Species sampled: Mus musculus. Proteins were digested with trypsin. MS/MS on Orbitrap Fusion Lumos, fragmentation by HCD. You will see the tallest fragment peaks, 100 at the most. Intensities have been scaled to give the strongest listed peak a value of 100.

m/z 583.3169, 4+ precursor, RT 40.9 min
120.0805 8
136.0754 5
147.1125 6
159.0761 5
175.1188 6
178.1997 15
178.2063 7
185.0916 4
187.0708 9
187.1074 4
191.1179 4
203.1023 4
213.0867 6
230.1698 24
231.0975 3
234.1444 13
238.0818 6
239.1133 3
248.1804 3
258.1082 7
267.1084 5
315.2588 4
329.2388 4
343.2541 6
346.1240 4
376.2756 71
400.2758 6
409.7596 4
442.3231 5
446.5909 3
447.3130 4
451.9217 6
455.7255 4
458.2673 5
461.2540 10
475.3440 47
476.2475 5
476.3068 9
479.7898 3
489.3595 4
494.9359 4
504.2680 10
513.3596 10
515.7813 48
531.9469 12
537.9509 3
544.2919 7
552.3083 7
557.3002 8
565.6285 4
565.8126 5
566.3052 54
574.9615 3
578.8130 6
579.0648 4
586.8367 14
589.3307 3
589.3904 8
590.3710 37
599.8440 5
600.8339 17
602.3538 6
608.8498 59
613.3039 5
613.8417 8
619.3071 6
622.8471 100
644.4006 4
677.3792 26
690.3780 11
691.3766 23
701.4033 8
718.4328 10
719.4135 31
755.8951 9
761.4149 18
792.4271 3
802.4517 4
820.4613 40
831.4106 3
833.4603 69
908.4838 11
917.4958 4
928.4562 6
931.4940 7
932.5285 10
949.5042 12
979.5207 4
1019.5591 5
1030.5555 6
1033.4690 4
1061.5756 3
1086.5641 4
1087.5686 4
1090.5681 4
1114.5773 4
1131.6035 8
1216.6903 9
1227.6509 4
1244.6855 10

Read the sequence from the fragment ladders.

The precursor, m/z 583.3169 with charge state 4+, has neutral mass 2329.238 Da.

y series from the C-terminal end, starting value H2O + H+ (19.018):
y1 376.2756: +357.2578 = K(+229.16)
y2 475.3440: +99.0684 = V
y3 590.3710: +115.0270 = D
y4 719.4135: +129.0425 = E
y5 820.4613: +101.0478 = T
y6 949.5042: +129.0429 = E
y7 1086.5641: +137.0599 = H
Final y -> MH+: 1243.68 = a gap that this step does not resolve

b ions in order from the N-terminus, measured from a proton (1.007):
b1 343.2541: +342.2468 = L/I with the terminal +229.16
b2 400.2758: +57.0217 = G
b3 513.3596: +113.0838 = L/I
b4 644.4006: +131.0410 = M
b(n) 1030.5555: +386.1549 = a gap that this step does not resolve
b(n) 1131.6035: +101.0480 = T
b(n) 1244.6855: +113.0820 = L/I

From these steps alone: (tmt)-LGLM{386.1549}TLHETEDVK(tmt). L stands for leucine or isoleucine, which have the same mass.

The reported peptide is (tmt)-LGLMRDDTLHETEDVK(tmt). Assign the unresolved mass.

The gap of 386.1549 is RDD, calculated 386.155.
Calculated mass 2329.235 Da; observed 2329.238 Da.

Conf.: near certain
Fragment annotation: 203.1023 = internal ET-28; 213.0867 = internal ET-18; 230.1698 = whole tag; 231.0975 = internal ET; 239.1133 = internal HE-28; 267.1084 = internal HE; 315.2588 = a1; 343.2541 = b1; 346.1240 = internal TED; 376.2756 = y1; 400.2758 = b2; 458.2673 = b6^2+; 461.2540 = b10^3+; 475.3440 = y2; 504.2680 = b11^3+; 513.3596 = b3; 515.7813 = b7^2+; 537.9509 = b12^3+; 557.3002 = b8-18^2+; 566.3052 = b8^2+; 578.8130 = parent-18^4+; 579.0648 = parent-17^4+; 590.3710 = y3; 613.8417 = b9-18^2+; 619.3071 = b14^3+; 622.8471 = b9^2+; 644.4006 = b4; 691.3766 = b10^2+; 701.4033 = y4-18; 719.4135 = y4; 755.8951 = b11^2+; 802.4517 = y5-18; 820.4613 = y5; 928.4562 = b14^2+; 931.4940 = y6-18; 949.5042 = y6; 1030.5555 = b7; 1086.5641 = y7; 1087.5686 = y7 isotope; 1114.5773 = b8-17; 1131.6035 = b8; 1216.6903 = a9; 1227.6509 = b9-17; 1244.6855 = b9